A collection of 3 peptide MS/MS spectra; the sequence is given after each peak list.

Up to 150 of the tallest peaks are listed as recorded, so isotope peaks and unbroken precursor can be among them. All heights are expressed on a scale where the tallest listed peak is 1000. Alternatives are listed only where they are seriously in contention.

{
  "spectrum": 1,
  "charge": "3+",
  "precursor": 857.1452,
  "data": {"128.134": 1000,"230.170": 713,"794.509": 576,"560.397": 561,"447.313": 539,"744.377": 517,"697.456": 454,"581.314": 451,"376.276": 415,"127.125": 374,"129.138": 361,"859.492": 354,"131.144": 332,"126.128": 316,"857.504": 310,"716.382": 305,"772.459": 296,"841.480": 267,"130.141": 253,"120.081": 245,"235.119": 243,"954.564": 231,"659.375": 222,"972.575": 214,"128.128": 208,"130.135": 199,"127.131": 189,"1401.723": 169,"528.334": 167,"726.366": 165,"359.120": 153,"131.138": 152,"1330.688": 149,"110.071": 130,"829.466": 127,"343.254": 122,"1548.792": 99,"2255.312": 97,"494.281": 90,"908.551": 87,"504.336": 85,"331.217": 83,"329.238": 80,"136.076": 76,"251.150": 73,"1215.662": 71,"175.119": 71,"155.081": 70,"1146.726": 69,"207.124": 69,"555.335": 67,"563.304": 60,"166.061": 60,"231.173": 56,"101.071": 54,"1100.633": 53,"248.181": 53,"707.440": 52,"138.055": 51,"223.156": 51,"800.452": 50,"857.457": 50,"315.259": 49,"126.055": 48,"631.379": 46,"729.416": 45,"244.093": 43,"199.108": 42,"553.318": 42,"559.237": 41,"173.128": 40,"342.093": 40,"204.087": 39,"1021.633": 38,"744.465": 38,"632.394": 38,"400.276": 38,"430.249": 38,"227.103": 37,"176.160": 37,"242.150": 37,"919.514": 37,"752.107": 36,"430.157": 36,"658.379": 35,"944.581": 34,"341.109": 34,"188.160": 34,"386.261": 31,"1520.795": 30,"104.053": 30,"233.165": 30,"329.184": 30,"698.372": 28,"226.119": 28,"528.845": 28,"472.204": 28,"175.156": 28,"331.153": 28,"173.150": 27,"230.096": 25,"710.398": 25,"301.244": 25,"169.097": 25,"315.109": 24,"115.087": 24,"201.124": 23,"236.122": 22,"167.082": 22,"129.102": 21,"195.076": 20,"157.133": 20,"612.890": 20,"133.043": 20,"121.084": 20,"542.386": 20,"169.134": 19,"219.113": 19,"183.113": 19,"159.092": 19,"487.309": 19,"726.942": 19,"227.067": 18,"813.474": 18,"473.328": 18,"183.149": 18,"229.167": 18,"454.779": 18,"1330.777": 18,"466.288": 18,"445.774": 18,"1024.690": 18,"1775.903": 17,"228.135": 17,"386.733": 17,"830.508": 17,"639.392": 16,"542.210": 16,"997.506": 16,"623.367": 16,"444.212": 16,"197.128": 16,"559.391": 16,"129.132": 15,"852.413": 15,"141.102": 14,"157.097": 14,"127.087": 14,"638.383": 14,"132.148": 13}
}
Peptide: (+229.16)-LGQMLSIQDDAFINPHLAK(+229.16)
Confidence: 99%
Other possibilities: none close
Molecular formula: C110[13C]8H191N27[15N]2O32S | Theoretical neutral mass: 2568.4140 Da | Cleavages seen: 18 of 18 | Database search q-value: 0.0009 | Organism: Homo sapiens | Stretches of unproven order: none
Ions assigned:
imm Q 101.071
imm M 104.053
imm H 110.071
imm F 120.081
imm F 13C 121.084
reporter ion 126.128
reporter ion 127.125
reporter ion 127.131
reporter ion 128.128
reporter ion 128.134
reporter ion 129.132
reporter ion 129.138
reporter ion 130.135
reporter ion 130.141
reporter ion 131.138
reporter ion 131.144
reporter ion 13C 132.148
LS-CO internal 173.128
LS-H2O internal 183.113
LS internal 201.124
PH-CO internal 207.124
AF internal 219.113
HL-CO internal 223.156
IN internal 228.135
tag ion 230.170
tag ion 13C 231.173
PH internal 235.119
PH internal 13C 236.122
IQ internal 242.150
QD internal 244.093
HL internal 251.150
a1 315.259
SIQ internal 329.184
b1 343.254
QDD internal 359.120
y1 376.276
b2 400.276
QDDA internal 430.157
SIQD internal 444.212
y2 447.313
y6++ 454.779
IQDD internal 472.204
b3 528.334
y3-H2O 542.386
y3 560.397
a4 631.379
b4 659.375
y4 697.456
a5 744.465
b5 772.459
y5 794.509
b6-H2O 841.480
b6 859.492
y6 908.551
a7 944.581
b7-H2O 954.564
b7 972.575
y7 1021.633
b8 1100.633
b9 1215.662
b10 1330.688
b11 1401.723
a12 1520.795
b12 1548.792

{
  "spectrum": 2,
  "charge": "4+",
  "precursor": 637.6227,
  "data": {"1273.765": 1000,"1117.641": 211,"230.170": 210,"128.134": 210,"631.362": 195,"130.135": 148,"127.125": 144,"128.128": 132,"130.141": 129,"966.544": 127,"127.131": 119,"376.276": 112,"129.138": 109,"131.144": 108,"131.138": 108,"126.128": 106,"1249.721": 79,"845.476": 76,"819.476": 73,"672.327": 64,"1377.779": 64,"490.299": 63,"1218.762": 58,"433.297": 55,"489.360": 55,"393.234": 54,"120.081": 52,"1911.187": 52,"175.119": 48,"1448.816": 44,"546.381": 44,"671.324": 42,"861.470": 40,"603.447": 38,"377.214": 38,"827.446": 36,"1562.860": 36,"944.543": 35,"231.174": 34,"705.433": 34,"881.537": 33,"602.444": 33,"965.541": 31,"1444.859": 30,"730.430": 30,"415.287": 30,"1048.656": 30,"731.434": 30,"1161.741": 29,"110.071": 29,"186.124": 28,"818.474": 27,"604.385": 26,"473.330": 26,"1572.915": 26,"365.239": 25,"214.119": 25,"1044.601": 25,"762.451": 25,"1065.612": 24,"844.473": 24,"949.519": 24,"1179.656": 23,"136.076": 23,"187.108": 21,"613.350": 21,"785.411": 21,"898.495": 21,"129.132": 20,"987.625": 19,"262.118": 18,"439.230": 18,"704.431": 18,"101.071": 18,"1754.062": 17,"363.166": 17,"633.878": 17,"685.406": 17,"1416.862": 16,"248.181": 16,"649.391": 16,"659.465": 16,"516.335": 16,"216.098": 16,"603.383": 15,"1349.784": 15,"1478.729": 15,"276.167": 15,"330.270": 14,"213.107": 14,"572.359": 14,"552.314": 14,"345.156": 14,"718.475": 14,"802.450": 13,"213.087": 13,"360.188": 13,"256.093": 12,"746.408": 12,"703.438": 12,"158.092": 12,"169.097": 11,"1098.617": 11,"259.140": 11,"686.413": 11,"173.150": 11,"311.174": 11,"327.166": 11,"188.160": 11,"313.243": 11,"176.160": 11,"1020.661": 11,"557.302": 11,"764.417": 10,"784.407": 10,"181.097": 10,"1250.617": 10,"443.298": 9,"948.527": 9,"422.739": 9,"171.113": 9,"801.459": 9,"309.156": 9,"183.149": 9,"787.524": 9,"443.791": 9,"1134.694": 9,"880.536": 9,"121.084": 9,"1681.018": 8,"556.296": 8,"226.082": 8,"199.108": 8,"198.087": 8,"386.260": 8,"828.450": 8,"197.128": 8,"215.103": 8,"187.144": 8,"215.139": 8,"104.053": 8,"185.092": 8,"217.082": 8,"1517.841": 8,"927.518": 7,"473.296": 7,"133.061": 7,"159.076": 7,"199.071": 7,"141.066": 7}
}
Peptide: (+229.16)-K(+229.16)EAVTFDQANPTQILGK(+229.16)
Confidence: 90%
Other possibilities: none close
Molecular formula: C106[13C]12H194N25[15N]3O33 | Theoretical neutral mass: 2546.4677 Da | Cleavages seen: 11 of 16 | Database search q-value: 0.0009 | Organism: Homo sapiens | Stretches of unproven order: K1-V4, P11-Q13
Ions assigned:
imm Q 101.071
imm F 120.081
imm F 13C 121.084
reporter ion 126.128
reporter ion 127.125
reporter ion 127.131
reporter ion 128.128
reporter ion 128.134
reporter ion 129.132
reporter ion 129.138
reporter ion 130.135
reporter ion 130.141
reporter ion 131.138
reporter ion 131.144
tag ion 230.170
tag ion 13C 231.174
y1 376.276
y2-H2O 415.287
y2 433.297
b4++ 443.791
y3 546.381
y4 659.465
b5 987.625
b6 1134.694
b7 1249.721
a8 1349.784
b8 1377.779
b9 1448.816
b10 1562.860

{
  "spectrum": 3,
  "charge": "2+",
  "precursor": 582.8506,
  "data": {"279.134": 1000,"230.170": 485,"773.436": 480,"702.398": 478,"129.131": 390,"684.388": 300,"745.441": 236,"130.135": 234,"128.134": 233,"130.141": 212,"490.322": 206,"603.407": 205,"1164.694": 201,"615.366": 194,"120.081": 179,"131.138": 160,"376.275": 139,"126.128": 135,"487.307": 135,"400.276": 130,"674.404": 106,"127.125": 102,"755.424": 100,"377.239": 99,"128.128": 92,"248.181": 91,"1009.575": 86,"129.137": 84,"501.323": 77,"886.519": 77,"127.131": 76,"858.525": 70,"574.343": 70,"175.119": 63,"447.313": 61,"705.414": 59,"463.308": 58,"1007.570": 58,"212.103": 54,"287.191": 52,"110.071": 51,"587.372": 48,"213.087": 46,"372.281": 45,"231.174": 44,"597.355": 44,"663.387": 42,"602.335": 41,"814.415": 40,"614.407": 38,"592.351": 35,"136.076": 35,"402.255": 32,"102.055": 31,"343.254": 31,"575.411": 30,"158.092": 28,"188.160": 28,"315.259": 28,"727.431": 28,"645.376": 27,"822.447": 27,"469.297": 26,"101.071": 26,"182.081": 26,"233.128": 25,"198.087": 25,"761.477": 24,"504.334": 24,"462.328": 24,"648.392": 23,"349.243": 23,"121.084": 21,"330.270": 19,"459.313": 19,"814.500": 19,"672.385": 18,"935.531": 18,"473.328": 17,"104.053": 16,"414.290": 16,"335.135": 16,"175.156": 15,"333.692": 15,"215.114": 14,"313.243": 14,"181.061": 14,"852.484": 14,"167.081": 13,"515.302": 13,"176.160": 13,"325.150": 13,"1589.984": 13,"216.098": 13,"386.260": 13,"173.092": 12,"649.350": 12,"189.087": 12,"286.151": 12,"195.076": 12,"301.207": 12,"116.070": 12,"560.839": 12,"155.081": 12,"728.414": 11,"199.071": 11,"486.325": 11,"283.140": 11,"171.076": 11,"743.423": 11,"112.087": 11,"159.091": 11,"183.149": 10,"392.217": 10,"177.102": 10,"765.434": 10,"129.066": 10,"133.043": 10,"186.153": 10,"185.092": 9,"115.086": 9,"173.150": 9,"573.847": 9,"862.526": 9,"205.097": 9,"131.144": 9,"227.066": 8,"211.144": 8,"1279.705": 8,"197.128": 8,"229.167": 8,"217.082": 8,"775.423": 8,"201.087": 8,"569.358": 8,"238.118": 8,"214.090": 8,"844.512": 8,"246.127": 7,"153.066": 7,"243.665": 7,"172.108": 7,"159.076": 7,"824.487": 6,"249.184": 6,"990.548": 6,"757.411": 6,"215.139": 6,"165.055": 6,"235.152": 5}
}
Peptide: (+229.16)-LGTLFTAGR
Confidence: 90%
Other possibilities: none close
Molecular formula: C50[13C]4H90N13[15N]O14 | Theoretical neutral mass: 1163.6865 Da | Cleavages seen: 7 of 8 | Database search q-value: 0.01 | Organism: Homo sapiens | Stretches of unproven order: A7-G8
Ions assigned:
imm R-NH3 112.087
imm F 120.081
imm F 13C 121.084
reporter ion 126.128
reporter ion 127.125
reporter ion 127.131
reporter ion 128.128
reporter ion 128.134
reporter ion 129.131
reporter ion 129.137
reporter ion 130.135
reporter ion 130.141
reporter ion 131.138
reporter ion 131.144
y1-NH3 158.092
y1 175.119
y2-NH3 215.114
tag ion 230.170
tag ion 13C 231.174
y3-NH3 286.151
a1 315.259
b1 343.254
a2 372.281
b2 400.276
a3 473.328
b3 501.323
precursor-H2O++ 573.847
b4 614.407
b5 761.477
y8 822.447
b6-H2O 844.512
b6 862.526
precursor 1164.694

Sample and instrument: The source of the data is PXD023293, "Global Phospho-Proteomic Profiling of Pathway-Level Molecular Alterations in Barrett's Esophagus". In terms of species, the sample is from Homo sapiens. Digestion was done with trypsin. Which instrument? Q Exactive HF-X. Fragments with a clear isotope pattern were recalculated as singly charged ions.